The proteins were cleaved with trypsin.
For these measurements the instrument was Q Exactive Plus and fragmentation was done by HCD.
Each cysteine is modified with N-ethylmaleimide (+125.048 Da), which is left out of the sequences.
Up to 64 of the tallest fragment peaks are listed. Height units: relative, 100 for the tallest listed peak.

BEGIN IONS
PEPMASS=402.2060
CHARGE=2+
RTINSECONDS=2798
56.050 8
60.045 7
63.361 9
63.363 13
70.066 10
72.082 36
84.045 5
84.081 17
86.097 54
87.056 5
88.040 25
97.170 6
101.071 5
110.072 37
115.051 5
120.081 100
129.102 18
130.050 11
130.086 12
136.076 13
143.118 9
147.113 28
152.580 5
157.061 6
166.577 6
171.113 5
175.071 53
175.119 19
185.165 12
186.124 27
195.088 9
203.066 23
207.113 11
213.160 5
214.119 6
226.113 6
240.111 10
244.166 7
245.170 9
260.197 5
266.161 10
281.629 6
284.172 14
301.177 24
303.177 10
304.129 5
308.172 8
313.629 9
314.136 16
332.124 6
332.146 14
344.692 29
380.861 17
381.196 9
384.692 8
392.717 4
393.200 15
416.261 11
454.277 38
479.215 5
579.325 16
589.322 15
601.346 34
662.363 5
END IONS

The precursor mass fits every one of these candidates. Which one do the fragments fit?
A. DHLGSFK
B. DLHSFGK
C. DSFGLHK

C (DSFGLHK).

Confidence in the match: near certain, 99%
Fragment assignments:
  120.081 imm F
  86.097 imm L/I
  175.071 a2+
  454.277 y4+
  110.072 imm H
  601.346 y5+
  344.692 y6++
  147.113 y1+
  88.040 a1+
  301.177 y5++
  203.066 b2+
  129.102 y1-H2O+
  84.081 imm K-NH3
  393.200 parent-H2O++
  284.172 y2+
  130.086 y1-NH3+
  266.161 y2-H2O+
  143.118 GL-CO internal
  308.172 GLH internal
  60.045 imm S
  332.124 b3-H2O+
  171.113 GL internal